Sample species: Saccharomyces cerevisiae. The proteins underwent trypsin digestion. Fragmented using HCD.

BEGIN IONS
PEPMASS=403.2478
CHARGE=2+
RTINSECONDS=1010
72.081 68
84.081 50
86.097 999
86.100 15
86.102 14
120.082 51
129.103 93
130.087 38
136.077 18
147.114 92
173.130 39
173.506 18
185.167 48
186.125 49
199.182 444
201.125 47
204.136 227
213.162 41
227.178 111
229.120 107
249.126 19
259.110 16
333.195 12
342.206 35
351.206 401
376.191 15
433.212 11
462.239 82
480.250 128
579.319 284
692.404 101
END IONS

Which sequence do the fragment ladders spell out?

Precursor neutral mass is 804.481 Da (m/z 403.2478, charge state 2+).

y series from the C-terminal end, starting value H2O + H+ (19.018):
y1 147.114: +128.096 = K
y2 204.136: +57.022 = G
y3 351.206: +147.070 = F
y4 480.250: +129.044 = E
y5 579.319: +99.069 = V
y6 692.404: +113.085 = L/I
Delta mass, final y ion to intact peptide (MH+): 113.08 = L/I

The peptide that matches is LLVEFGK, with a calculated mass of 804.475 Da. The mass differences alone cannot distinguish L from I.

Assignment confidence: very strong
Peak identities:
72.08	imm. V
84.08	imm. K-NH3
86.10	imm. L/I
120.08	imm. F
129.10	y1-H2O
130.09	y1-NH3
147.11	y1
185.17	int(LV-CO)
186.13	y2-H2O
199.18	a2
201.13	int(VE-CO)
204.14	y2
213.16	int(LV)
227.18	b2
229.12	int(VE)
333.20	y3-H2O
342.21	int(LVE)
351.21	y3
376.19	int(VEF)
433.21	int(VEFG)
462.24	y4-H2O
480.25	y4
579.32	y5
692.40	y6